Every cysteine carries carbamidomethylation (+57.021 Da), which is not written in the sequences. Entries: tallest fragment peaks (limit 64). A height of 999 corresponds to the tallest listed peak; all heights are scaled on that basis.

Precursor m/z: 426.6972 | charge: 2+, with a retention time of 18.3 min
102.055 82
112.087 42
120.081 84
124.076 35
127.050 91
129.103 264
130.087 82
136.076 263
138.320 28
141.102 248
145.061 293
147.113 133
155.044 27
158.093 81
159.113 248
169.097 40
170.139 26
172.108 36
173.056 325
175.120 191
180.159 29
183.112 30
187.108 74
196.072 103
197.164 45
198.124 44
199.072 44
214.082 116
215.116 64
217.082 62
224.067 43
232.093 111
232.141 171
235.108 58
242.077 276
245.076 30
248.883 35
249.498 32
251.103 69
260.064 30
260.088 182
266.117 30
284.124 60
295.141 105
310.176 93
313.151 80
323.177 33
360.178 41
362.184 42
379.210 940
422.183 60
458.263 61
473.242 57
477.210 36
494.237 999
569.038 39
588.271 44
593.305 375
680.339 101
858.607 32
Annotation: y1 175.120, y2 232.141, y3 379.210, y4 494.237, y5 593.305, y6 680.339, b2 173.056, b3 260.088, y1-NH3 158.093, y2-NH3 215.116, y3-NH3 362.184, y4-NH3 477.210, y7-H2O^2 360.178, b2-H2O 155.044, b3-H2O 242.077, a2 145.061, a3 232.093, int. SV-CO 159.113, int. SV-H2O 169.097, int. SV 187.108, imm(R-NH3) 112.087, imm(F) 120.081
Proposed sequence: DGSVDFGR, confident
Modifications: none
Theoretical neutral mass: 851.3773 Da
Intensity explained: 63%
Observed mass: 851.380 Da
Order not shown by the fragments: D1-G2

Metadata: The biological source of the sample is Salmo salar. Serum diluted in Tris/SDS buffer, reduced with DTT, FASP clean-up, iodoacetamide alkylation, trypsin digestion, C18 StageTip desalting; 60 min C18 nanoLC gradient, Q Exactive data-dependent top-12 HCD, label-free. Digested with trypsin. Fragmentation was carried out by HCD, with Q Exactive as the instrument.